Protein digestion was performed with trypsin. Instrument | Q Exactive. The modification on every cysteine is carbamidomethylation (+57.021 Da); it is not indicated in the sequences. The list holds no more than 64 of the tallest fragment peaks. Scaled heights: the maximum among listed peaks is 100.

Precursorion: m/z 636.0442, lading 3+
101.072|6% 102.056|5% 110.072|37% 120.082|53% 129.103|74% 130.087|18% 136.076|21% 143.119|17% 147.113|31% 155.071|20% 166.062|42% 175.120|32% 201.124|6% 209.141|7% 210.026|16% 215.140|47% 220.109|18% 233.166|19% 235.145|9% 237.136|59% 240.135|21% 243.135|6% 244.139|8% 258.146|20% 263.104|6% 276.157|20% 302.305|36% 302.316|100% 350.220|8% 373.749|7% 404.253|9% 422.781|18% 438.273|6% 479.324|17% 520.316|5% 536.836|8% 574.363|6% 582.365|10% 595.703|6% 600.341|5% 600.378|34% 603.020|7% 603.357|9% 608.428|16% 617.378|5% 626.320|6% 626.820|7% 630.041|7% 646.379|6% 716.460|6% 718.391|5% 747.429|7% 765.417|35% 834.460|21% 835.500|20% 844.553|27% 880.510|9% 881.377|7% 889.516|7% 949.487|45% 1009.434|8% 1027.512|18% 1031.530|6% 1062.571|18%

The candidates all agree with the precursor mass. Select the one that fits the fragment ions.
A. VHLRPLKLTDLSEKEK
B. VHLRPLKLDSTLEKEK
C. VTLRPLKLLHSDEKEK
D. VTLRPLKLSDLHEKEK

The peptide is VHLRPLKLDSTLEKEK (B).

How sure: 99%
Explained peaks:
147.11 → y(1)
276.16 → y(2)
404.25 → y(3)
646.38 → y(5)
747.43 → y(6)
834.46 → y(7)
949.49 → y(8)
1062.57 → y(9)
835.50 → y(14)++
603.02 → y(15)+++
237.14 → b(2)
350.22 → b(3)
716.46 → b(6)
844.55 → b(7)
422.78 → b(7)++
479.32 → b(8)++
536.84 → b(9)++
880.51 → b(15)++
129.10 → y(1)-H2O
130.09 → y(1)-NH3
258.15 → y(2)-H2O
209.14 → a(2)
630.04 → p-H2O+++
102.06 → immonium E
110.07 → immonium H
603.36 → y(15)+++ isotope